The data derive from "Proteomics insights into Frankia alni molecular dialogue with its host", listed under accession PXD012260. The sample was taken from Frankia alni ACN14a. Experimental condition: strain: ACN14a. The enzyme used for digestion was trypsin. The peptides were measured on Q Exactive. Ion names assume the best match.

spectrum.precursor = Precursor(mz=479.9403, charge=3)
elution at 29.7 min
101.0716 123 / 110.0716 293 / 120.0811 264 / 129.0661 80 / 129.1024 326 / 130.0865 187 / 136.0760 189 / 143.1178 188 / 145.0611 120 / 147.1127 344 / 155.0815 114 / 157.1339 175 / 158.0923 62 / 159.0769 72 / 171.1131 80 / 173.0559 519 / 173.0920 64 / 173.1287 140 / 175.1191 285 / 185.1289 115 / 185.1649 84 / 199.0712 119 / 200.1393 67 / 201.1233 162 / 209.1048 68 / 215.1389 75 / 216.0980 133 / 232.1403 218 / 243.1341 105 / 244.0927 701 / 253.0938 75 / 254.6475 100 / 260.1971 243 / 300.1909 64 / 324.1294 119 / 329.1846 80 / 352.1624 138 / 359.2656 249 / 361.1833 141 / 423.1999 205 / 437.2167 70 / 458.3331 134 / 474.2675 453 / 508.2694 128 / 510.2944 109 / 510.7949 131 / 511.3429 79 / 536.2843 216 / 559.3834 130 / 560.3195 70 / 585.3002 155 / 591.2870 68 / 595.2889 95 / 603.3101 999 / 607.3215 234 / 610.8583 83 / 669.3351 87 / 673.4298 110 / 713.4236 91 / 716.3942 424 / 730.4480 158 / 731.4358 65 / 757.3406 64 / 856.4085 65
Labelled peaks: 147.1127 = y(1) +K, 260.1971 = y(2) +L, 359.2656 = y(3) +V, 458.3331 = y(4) +V, 559.3834 = y(5) +T, 673.4298 = y(6) +N, 730.4480 = y(7) +G, 352.1624 = b(3) +VDH, 423.1999 = b(4) +A, 536.2843 = b(5) +L, 607.3215 = b(6) +A, 129.1024 = y(1)-H2O, 130.0865 = y(1)-NH3, 713.4236 = y(7)-NH3, 474.2675 = precursor-NH3+++, 300.1909 = internal-TVV, 324.1294 = internal-DHA, 437.2167 = internal-DHAL, 110.0716 = imm H
Potential peptides:
1. VDHALATGNTVVLK | secure
PTMs: none
Chemical formula: C63H108N18O20
Theoretical neutral mass: 1436.7987 Da
Precursor error: +0.2 ppm
Share of listed intensity explained: 34%
Bond coverage: 11 of 13
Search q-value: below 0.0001
Neutral mass: 1436.799 Da
Order not fixed by the main ion series: V1-H3
Probably co-isolated: DGAIEIEGR/2 at m/z 480.24, with 173.0559 = b(2), 175.1191 = y(1), 232.1403 = y(2), 244.0927 = b(3), 361.1833 = y(3), 603.3101 = y(5), 716.3942 = y(6)